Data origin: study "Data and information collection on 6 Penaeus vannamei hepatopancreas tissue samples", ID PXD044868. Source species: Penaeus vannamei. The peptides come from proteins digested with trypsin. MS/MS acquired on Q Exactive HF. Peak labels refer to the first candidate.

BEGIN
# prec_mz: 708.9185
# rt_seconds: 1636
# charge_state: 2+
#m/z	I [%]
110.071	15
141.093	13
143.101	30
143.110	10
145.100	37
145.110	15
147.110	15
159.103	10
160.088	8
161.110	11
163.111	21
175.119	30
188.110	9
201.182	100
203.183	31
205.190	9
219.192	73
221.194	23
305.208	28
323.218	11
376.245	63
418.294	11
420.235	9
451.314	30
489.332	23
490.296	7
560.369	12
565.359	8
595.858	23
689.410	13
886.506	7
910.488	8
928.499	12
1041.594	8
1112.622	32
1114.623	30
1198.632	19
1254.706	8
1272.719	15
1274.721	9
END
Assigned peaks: 451.314: y1 +K[iTRAQ8plex] | 565.359: y2 +N | 928.499: y5 +AEY | 1041.594: y6 +I | 376.245: b1 +[iTRAQ8plex]-A | 489.332: b2 +I | 560.369: b3 +A | 689.410: b4 +E | 420.235: y4-H2O++ | 910.488: y5-H2O
First choice: [iTRAQ8plex]-AIAEYNK[iTRAQ8plex] - high
Formula: C50[13C]14H105N15[15N]2O18
Precursor mass error: -0.7 ppm
Share of listed intensity explained: 22%
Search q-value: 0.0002
Source protein: F-actin-capping protein subunit alpha (C7M84_018829, A0A3R7QCH9)
Residues: 54-60
Protein's organism: Penaeus vannamei
Measured neutral mass: 1415.822 Da
Residues whose order the peaks leave open: none